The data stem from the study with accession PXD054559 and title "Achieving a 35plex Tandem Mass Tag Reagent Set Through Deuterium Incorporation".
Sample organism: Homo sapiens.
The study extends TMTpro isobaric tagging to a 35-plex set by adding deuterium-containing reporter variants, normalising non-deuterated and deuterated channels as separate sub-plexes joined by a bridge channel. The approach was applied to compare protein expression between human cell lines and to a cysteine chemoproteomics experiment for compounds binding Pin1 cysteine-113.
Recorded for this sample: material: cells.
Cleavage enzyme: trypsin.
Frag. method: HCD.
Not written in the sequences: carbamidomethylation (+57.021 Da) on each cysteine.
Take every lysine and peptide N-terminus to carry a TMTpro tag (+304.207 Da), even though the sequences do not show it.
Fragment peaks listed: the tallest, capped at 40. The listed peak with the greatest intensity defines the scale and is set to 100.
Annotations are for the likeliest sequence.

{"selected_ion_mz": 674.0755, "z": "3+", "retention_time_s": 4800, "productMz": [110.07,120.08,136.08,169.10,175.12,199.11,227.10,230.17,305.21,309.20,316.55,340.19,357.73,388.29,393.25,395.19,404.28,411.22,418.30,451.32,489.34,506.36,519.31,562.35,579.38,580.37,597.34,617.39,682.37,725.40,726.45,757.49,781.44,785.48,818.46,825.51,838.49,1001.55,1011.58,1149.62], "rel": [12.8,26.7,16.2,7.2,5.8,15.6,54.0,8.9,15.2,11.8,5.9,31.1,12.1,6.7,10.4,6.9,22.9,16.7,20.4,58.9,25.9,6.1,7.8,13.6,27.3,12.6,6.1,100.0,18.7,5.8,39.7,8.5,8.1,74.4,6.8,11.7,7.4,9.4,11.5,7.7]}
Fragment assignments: 120.08: imm F | 169.10: internal-PA | 199.11: internal-PE-CO | 227.10: internal-PE | 305.21: whole tag | 340.19: internal-PEL | 395.19: internal-PAPE | 411.22: internal-APEL | 418.30: b1 | 451.32: y1 | 489.34: b2 | 562.35: y2-NH3 | 579.38: y2 | 617.39: b3 | 726.45: y3 | 757.49: a5 | 785.48: b5 | 825.51: y4 | 1011.58: b7
Best candidate: LAQPAPELAVFQK 0.99
Chemical formula: C82[13C]14H156N18[15N]4O24
Calculated mass: 2019.2014 Da
Mass error: +1.6 ppm
Matched intensity: 73%
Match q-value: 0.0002
Species: Homo sapiens
Neutral mass: 2019.205 Da
Order taken from the database: P4-A5, P6-E7, L8-A9